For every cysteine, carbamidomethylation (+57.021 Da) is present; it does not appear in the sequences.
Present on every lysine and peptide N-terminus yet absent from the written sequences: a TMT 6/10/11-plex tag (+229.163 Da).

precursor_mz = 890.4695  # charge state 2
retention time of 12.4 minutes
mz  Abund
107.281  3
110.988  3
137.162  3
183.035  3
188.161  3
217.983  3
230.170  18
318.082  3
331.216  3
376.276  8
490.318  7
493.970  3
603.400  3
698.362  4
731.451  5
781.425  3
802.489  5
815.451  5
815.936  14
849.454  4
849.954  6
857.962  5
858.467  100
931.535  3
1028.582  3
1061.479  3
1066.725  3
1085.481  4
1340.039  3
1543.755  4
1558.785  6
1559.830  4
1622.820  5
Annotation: 376.276 [y1 +K] | 490.318 [y2 +N] | 603.400 [y3 +I] | 731.451 [y4 +Q] | 802.489 [y5 +A] | 931.535 [y6 +E] | 698.362 [b4-CH4SO] | 331.216 [a1] | 858.467 [precursor-CH4SO++] | 230.170 [cleaved tag]
Putative peptide: EM[Oxidation]QQSEAQINK (prob. 90%)
Chemical formula: C68[13C]8H128N18[15N]2O26S | Explained intensity: 62% | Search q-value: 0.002 | Stretches of unproven order: E1-S5

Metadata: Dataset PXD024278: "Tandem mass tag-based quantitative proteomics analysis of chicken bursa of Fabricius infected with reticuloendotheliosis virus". Sample species: Gallus gallus. Recorded for this sample: strain: specific-pathogen-free chicken; material: bursa of Fabricius; fraction: 5. Protein cleavage by trypsin. Instrument used: Q Exactive Plus. Fragmentation used: HCD.